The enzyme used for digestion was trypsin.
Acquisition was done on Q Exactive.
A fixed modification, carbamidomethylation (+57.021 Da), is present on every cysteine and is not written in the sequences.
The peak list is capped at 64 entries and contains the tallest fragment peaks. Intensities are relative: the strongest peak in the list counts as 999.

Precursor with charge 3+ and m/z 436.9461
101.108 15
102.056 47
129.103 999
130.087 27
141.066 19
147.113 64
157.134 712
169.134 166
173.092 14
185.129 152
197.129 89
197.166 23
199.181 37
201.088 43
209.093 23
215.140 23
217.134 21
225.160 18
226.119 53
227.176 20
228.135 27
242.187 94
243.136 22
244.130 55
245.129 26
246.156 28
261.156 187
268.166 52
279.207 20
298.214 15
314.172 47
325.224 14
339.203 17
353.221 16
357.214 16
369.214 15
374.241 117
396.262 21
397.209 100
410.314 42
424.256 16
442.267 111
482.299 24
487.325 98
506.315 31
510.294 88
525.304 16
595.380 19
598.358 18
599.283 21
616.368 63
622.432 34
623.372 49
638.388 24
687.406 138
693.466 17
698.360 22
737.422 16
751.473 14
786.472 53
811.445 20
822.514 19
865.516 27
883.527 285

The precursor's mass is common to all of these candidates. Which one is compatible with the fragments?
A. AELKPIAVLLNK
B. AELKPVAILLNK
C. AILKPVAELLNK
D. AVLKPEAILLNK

Option C. b and y ion matches: 8 for A, 9 for B, 15 for C and 6 for D.

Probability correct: 99%
Annotation: y1 at 147.113, y2 at 261.156, y3 at 374.241, y4 at 487.325, y5 at 616.368, y6 at 687.406, y7 at 786.472, y8 at 883.527, y8^2+ at 442.267, y9^2+ at 506.315, b2 at 185.129, b3 at 298.214, b6 at 622.432, b7 at 693.466, b8 at 822.514, y1-18 at 129.103, y1-17 at 130.087, y2-17 at 244.130, y3-17 at 357.214, y5-18 at 598.358, y8-18 at 865.516, a2 at 157.134, internal-PV-28 at 169.134, internal-AE-28 at 173.092, internal-PV at 197.129, internal-IL-28 at 199.181, internal-AE at 201.088, internal-EL-28 at 215.140, internal-IL at 227.176, internal-LN at 228.135, internal-LK at 242.187, internal-EL at 243.136, internal-PVA at 268.166, internal-AEL at 314.172, internal-KPV at 325.224, internal-KPVA at 396.262, internal-PVAE at 397.209, internal-PVAEL at 510.294, Imm-K at 101.108, Imm-E at 102.056